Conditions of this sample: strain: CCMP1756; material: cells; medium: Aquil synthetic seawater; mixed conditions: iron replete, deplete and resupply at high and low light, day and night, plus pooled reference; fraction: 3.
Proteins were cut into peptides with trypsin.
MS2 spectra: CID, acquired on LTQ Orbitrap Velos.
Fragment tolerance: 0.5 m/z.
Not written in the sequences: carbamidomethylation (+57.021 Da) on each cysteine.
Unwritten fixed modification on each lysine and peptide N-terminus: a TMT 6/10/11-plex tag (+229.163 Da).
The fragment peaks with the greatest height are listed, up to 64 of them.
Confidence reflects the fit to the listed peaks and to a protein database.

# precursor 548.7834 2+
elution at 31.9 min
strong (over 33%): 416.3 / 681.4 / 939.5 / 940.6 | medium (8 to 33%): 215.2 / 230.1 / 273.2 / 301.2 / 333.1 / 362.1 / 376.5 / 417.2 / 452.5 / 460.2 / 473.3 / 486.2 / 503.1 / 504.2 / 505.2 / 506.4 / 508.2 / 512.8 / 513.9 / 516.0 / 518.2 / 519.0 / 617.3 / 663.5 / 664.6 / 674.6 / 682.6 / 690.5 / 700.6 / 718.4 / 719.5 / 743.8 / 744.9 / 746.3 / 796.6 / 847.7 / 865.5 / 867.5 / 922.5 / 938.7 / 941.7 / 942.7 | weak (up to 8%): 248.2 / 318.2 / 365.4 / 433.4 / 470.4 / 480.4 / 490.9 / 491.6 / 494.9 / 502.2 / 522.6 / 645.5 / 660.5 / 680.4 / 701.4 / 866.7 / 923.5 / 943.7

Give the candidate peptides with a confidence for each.
ADNSTFGR - 0.98

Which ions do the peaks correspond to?
480.4  y(4)
681.4  y(6)
301.2  b(1)
416.3  b(2)
617.3  b(4)
718.4  b(5)
865.5  b(6)
922.5  b(7)
273.2  a(1)
502.2  a(3)
417.2  b(2) isotope
682.6  y(6) isotope
719.5  b(5) isotope
923.5  b(7) isotope

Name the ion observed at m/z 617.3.
The identity of the m/z 617.3 peak is b(4): the first 4 residues (ADNS), charge 1+.

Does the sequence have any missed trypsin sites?
None.